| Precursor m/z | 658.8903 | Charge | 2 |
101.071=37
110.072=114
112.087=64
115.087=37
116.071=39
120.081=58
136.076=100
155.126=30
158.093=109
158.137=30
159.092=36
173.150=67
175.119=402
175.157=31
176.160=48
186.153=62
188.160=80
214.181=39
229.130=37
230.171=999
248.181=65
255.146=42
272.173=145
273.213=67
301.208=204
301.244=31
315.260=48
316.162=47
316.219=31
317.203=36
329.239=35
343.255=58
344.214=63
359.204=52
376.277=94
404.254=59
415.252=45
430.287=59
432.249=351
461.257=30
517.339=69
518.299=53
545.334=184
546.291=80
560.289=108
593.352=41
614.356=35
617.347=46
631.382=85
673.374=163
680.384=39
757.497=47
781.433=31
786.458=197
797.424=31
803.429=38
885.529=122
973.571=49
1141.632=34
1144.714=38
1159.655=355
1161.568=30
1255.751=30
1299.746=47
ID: [+229.1629]-NSELLVVSAR
Reliability: very strong
Modifications: a TMT 6/10/11-plex tag on the N-terminus
Elemental formula: C54[13C]4H102N15[15N]O18
Share of listed intensity explained: 41%
Cleavages seen: 6 of 9
Protein match: Nucleolar protein 14 (NOP14, P78316)
Position in protein: 644-653
Organism: Homo sapiens
Precursor neutral mass: 1315.766 Da
Identified fragments:
  175.119 y1 +R
  757.497 y7
  973.571 y9 +SE
  344.214 b1 +[+229.1629]-N
  560.289 b3 +SE
  673.374 b4 +L
  786.458 b5 +L
  885.529 b6 +V
  158.093 y1-NH3
  229.130 y2-NH3
  316.162 y3-NH3
  316.219 a1
  112.087 imm R-NH3
  230.171 whole tag

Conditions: The biological material was derived from Homo sapiens. Sample conditions: strain: iPSC line with NKX2-1 GFP and SFTPC tdTomato reporters; material: iPSC-derived alveolar epithelial type 2 cells; genotype: doxycycline-inducible KRAS G12D in AAVS1; extract: whole proteome; tmt mix: doxycycline vs vehicle. Protein cleavage by trypsin. Recorded on Q Exactive HF-X. Where isotope peaks gave a fragment's charge, it was converted to its singly charged m/z.